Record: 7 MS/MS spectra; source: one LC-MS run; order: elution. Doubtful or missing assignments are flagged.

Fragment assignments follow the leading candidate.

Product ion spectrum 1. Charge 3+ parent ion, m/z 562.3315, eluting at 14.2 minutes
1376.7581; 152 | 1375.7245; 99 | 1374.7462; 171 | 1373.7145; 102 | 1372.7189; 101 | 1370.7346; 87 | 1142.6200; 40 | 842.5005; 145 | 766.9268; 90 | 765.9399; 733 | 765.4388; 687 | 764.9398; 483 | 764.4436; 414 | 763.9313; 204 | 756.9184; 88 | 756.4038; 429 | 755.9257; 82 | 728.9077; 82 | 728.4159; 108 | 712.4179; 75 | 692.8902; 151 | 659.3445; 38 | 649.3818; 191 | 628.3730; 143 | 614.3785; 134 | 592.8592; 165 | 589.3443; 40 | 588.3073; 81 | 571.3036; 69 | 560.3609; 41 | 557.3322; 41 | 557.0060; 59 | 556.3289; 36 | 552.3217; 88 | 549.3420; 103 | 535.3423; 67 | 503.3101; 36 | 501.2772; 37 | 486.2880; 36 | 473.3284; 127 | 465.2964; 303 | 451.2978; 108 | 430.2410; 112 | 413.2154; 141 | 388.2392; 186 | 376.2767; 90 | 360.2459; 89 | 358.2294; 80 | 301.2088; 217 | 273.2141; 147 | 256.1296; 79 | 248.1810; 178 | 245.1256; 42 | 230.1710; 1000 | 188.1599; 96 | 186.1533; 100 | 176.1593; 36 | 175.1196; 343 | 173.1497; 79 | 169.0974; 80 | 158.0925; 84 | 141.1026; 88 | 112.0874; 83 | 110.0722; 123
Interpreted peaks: 112.0874 -> Imm-R-NH3, 158.0925 -> y(1)-NH3, 175.1196 -> y(1), 230.1710 -> cleaved tag, 245.1256 -> y(2)-NH3, 256.1296 -> internal-PAS, 273.2141 -> a(1), 301.2088 -> b(1), 360.2459 -> a(2), 388.2392 -> b(2), 413.2154 -> y(4)-NH3, 430.2410 -> y(4), 465.2964 -> b(5)²⁺, 501.2772 -> y(5), 549.3420 -> b(7)²⁺, 556.3289 -> parent-H2O³⁺, 557.3322 -> y(9)²⁺, 588.3073 -> y(6), 592.8592 -> b(8)²⁺, 628.3730 -> b(9)²⁺, 649.3818 -> y(11)²⁺, 659.3445 -> y(7), 692.8902 -> y(12)²⁺, 712.4179 -> b(11)²⁺, 755.9257 -> b(12)²⁺, 756.4038 -> y(8)
Candidate: (tmt)-ASPSK(tmt)PASAPASR
Chance of being right: 0.99
Precursor error: +3.1 ppm
Matched intensity: 44%
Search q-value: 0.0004
Protein: Microtubule-associated protein 4 (MAP4, P27816)
Precursor neutral mass: 1683.973 Da

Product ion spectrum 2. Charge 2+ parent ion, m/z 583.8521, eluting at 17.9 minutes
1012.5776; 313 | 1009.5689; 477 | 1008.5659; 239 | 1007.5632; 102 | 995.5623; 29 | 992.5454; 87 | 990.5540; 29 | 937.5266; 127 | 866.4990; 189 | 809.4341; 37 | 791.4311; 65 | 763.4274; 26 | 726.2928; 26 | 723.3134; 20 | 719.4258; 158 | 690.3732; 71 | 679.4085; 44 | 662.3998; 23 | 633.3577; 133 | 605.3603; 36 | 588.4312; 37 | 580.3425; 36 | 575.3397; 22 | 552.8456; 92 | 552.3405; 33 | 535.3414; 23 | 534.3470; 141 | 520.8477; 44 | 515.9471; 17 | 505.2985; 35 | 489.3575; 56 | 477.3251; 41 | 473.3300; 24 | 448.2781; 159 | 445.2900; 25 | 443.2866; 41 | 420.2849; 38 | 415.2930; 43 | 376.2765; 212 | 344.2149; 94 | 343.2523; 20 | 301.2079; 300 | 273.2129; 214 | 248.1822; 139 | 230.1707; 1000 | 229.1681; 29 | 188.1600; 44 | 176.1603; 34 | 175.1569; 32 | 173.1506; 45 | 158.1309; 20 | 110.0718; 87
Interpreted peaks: 230.1707 -> cleaved tag, 273.2129 -> a(1), 301.2079 -> b(1), 376.2765 -> y(1), 420.2849 -> a(2), 448.2781 -> b(2), 477.3251 -> y(2), 575.3397 -> parent-NH3²⁺, 690.3732 -> b(5), 719.4258 -> y(5), 763.4274 -> a(6), 791.4311 -> b(6), 866.4990 -> y(6)
Candidate: (tmt)-AFAGNTK(tmt)
Chance of being right: 0.70
Other candidates: (tmt)-AFANGTK(tmt) (prob. 0.05)
Precursor neutral mass: 1165.690 Da

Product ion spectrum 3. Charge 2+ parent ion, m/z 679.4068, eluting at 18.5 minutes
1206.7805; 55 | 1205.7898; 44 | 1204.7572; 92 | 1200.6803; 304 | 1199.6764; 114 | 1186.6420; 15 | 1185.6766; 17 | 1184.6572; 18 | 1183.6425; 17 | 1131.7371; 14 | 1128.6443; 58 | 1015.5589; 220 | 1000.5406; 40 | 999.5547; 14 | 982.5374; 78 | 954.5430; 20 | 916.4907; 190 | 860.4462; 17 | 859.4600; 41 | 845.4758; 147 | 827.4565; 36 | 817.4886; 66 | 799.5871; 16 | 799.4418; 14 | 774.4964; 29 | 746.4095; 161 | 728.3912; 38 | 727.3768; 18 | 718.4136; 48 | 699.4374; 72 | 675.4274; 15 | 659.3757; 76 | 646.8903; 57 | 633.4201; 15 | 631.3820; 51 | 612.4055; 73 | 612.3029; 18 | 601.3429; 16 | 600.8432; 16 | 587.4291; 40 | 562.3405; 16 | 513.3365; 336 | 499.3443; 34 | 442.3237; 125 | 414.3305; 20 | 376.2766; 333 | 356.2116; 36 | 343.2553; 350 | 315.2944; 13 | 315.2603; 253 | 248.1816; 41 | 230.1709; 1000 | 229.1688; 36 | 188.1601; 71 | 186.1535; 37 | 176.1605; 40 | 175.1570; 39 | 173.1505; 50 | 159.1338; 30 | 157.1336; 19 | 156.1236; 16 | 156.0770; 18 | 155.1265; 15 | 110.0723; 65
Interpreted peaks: 110.0723 -> Imm-H, 230.1709 -> cleaved tag, 315.2603 -> a(1), 343.2553 -> b(1), 376.2766 -> y(1), 414.3305 -> a(2), 442.3237 -> b(2), 499.3443 -> b(3), 513.3365 -> y(2), 612.4055 -> y(3), 631.3820 -> a(4), 659.3757 -> b(4), 699.4374 -> y(4), 718.4136 -> a(5), 746.4095 -> b(5), 817.4886 -> a(6), 845.4758 -> b(6), 916.4907 -> y(6), 954.5430 -> a(7), 982.5374 -> b(7), 1015.5589 -> y(7)
Candidate: (tmt)-IVGC(cam)SVHK(tmt)
Chance of being right: 0.99
Precursor error: +2.7 ppm
Matched intensity: 69%
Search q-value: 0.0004
Precursor neutral mass: 1356.799 Da

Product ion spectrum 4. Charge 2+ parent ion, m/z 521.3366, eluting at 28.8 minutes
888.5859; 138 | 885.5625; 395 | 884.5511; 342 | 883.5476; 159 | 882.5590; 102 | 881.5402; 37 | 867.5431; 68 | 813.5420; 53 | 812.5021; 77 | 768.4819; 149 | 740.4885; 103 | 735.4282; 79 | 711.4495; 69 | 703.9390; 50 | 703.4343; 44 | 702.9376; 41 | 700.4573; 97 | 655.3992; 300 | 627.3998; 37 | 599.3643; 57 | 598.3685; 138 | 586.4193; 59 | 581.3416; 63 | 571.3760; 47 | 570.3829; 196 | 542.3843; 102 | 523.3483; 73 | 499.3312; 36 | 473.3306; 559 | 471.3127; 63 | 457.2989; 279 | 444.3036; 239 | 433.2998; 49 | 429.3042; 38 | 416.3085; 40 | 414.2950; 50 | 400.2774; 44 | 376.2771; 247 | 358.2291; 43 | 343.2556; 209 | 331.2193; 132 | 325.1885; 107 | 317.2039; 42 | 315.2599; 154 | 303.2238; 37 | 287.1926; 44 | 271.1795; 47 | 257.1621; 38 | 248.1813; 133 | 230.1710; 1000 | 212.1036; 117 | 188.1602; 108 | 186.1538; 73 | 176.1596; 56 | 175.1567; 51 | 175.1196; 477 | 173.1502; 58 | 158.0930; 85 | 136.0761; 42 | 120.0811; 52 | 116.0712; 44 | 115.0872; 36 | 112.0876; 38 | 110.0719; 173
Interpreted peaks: 112.0876 -> Imm-R-NH3, 158.0930 -> y(1)-NH3, 175.1196 -> y(1), 230.1710 -> cleaved tag, 257.1621 -> y(2)-NH3, 303.2238 -> a(1), 325.1885 -> internal-LPN, 331.2193 -> b(1), 416.3085 -> a(2), 444.3036 -> b(2), 523.3483 -> b(3)-H2O, 581.3416 -> y(5)-NH3, 598.3685 -> y(5), 627.3998 -> a(4), 655.3992 -> b(4), 711.4495 -> y(6), 740.4885 -> a(5), 768.4819 -> b(5), 867.5431 -> b(6)
Candidate: (tmt)-TLPNLVR
Chance of being right: 0.95
Precursor error: +4.0 ppm
Matched intensity: 39%
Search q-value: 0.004
Protein: Stabilin-1 (STAB1, Q9NY15)
Precursor neutral mass: 1040.659 Da

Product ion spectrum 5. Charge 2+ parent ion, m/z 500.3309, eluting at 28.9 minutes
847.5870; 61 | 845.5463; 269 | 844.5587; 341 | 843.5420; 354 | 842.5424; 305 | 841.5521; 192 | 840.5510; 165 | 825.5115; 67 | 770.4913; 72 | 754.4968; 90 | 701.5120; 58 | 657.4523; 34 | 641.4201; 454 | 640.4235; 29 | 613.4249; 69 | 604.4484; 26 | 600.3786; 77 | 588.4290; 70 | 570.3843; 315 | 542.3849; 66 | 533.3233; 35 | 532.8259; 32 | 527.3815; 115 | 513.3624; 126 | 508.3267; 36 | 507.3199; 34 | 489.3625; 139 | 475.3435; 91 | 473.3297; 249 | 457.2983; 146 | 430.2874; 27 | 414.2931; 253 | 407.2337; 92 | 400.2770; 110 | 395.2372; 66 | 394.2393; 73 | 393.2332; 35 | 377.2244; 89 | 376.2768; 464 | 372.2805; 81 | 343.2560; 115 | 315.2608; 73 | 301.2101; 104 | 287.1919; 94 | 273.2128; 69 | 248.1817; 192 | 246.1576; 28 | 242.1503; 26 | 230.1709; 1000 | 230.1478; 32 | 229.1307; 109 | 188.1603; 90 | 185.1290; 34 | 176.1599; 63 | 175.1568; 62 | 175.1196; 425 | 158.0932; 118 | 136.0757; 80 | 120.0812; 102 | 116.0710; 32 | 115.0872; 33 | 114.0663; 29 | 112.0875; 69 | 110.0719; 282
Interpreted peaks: 112.0875 -> Imm-R-NH3, 158.0932 -> y(1)-NH3, 175.1196 -> y(1), 229.1307 -> y(2)-NH3, 230.1709 -> cleaved tag, 242.1503 -> internal-GLA, 246.1576 -> y(2), 287.1919 -> b(1), 372.2805 -> a(2), 400.2770 -> b(2), 457.2983 -> b(3), 542.3849 -> a(4), 570.3843 -> b(4), 600.3786 -> y(6), 613.4249 -> a(5), 641.4201 -> b(5), 754.4968 -> b(6)
Candidate: (tmt)-GIGLAIAR
Chance of being right: 0.99
Precursor error: +3.3 ppm
Matched intensity: 38%
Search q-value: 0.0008
Protein: Carbonyl reductase [NADPH] 3 (CBR3, O75828)
Precursor neutral mass: 998.647 Da

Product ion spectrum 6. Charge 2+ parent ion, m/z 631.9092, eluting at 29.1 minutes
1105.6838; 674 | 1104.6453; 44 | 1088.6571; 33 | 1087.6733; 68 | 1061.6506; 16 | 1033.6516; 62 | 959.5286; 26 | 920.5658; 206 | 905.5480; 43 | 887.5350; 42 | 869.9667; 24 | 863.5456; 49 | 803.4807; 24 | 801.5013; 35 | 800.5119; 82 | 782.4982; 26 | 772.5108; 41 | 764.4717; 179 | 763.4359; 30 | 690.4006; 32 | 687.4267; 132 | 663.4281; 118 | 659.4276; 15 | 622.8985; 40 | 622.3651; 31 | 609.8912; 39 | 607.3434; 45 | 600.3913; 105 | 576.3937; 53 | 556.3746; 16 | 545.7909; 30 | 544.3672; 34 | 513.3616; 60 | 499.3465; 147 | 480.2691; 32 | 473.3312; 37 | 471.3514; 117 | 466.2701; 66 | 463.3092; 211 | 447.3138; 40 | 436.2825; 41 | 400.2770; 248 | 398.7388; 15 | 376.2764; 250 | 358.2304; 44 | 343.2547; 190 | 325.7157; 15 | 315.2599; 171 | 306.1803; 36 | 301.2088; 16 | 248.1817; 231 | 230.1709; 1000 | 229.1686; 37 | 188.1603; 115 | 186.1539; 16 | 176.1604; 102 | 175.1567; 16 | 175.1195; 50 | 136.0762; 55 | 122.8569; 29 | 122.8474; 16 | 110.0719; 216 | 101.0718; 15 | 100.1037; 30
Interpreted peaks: 230.1709 -> cleaved tag, 315.2599 -> a(1), 343.2547 -> b(1), 376.2764 -> y(1), 400.2770 -> b(2), 463.3092 -> y(2), 471.3514 -> a(3), 499.3465 -> b(3), 576.3937 -> y(3), 600.3913 -> b(4), 622.8985 -> parent-H2O²⁺, 659.4276 -> a(5), 663.4281 -> y(4), 687.4267 -> b(5), 764.4717 -> y(5), 772.5108 -> a(6), 782.4982 -> b(6)-H2O, 800.5119 -> b(6), 863.5456 -> y(6), 887.5350 -> b(7), 920.5658 -> y(7)
Candidate: (tmt)-LGVTSISK(tmt)
Chance of being right: 0.99
Precursor error: +2.1 ppm
Matched intensity: 57%
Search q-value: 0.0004
Protein: Titin (TTN, Q8WZ42)
Precursor neutral mass: 1261.804 Da

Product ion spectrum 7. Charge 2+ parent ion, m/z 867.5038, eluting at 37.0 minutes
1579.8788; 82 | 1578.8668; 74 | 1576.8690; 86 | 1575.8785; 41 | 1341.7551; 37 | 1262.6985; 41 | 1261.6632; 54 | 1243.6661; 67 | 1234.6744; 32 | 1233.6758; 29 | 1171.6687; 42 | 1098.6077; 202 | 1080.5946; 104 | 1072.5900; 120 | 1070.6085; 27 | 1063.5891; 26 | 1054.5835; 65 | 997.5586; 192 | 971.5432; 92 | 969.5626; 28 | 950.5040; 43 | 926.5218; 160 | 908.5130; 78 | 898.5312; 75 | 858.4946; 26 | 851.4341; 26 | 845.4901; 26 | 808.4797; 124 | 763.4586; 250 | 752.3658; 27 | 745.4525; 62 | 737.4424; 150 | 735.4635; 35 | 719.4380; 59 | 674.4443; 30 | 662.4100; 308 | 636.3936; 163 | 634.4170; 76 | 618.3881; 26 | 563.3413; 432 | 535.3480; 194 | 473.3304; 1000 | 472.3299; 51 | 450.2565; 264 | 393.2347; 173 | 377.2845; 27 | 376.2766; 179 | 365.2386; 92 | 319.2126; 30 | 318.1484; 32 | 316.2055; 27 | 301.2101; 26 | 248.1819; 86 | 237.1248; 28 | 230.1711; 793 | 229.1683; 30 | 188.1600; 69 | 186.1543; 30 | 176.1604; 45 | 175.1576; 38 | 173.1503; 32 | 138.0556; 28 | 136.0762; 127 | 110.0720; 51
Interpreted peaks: 136.0762 -> Imm-Y, 230.1711 -> cleaved tag, 365.2386 -> a(1), 376.2766 -> y(1), 393.2347 -> b(1), 450.2565 -> b(2), 473.3304 -> y(2), 535.3480 -> a(3), 563.3413 -> b(3), 618.3881 -> y(3)-H2O, 634.4170 -> a(4), 636.3936 -> y(3), 662.4100 -> b(4), 719.4380 -> y(4)-H2O, 735.4635 -> a(5), 737.4424 -> y(4), 745.4525 -> b(5)-H2O, 763.4586 -> b(5), 808.4797 -> y(5), 858.4946 -> parent-H2O²⁺, 898.5312 -> a(6), 908.5130 -> b(6)-H2O, 926.5218 -> b(6), 969.5626 -> a(7), 971.5432 -> y(6), 997.5586 -> b(7), 1054.5835 -> y(7)-H2O, 1070.6085 -> a(8), 1072.5900 -> y(7), 1080.5946 -> b(8)-H2O, 1098.6077 -> b(8), 1171.6687 -> y(8), 1233.6758 -> a(9), 1234.6744 -> a(9) 13C, 1243.6661 -> b(9)-H2O, 1261.6632 -> b(9), 1341.7551 -> y(10)
Candidate: (tmt)-YGLVTYATYPK(tmt)
Chance of being right: 0.99
Precursor error: +7.2 ppm
Matched intensity: 84%
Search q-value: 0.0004
Protein: Complement factor B (CFB, P00751)
Precursor neutral mass: 1732.993 Da

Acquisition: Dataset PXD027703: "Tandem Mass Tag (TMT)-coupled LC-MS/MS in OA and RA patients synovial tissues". Species: Homo sapiens. The sample: run type: fraction series; material: synovial tissue; mixed groups: rheumatoid arthritis pools and osteoarthritis pools; extract: high pH reversed-phase peptide fraction. Digestion enzyme: trypsin. Spectra were acquired by HCD fragmentation; the instrument was Q Exactive.